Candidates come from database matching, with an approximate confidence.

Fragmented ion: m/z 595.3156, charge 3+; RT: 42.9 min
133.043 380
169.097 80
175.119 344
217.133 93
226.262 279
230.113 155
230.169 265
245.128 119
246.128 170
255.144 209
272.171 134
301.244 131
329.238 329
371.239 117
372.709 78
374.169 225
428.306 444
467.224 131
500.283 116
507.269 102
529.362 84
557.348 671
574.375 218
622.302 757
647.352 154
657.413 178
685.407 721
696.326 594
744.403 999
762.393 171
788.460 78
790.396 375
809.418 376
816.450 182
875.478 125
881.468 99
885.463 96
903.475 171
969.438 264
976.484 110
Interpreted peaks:
175.12 y1
230.17 intact tag
255.14 y2-NH3
272.17 y2
371.24 y3
372.71 y6(2+)
374.17 int. PFE
500.28 y4
507.27 b2
622.30 b3
647.35 y5
744.40 y6
762.39 a5
790.40 b5
875.48 a6
881.47 y7
885.46 b6-H2O
903.48 b6
Candidate: (+229.16)-NYDPALHPFEVPR
Conf.: confident
Close rivals: n/a
Modifications: a TMT 6/10/11-plex tag on the N-terminus
Calculated mass: 1782.9256 Da
Mass error: -0.4 ppm
Share of listed intensity explained: 44%
Bonds covered: 10 of 12
Protein's organism: Homo sapiens
Stretches of unproven order: N1-Y2, P4-A5

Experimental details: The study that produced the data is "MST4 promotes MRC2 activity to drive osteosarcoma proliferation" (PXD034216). The sample was sourced from Homo sapiens. Sample conditions: strain: SaOS-2; material: osteosarcoma cells; tmt mix: MST4 overexpression and empty vector control, three replicates each. The digest was prepared with trypsin. How were the spectra acquired? On Orbitrap Fusion, using HCD.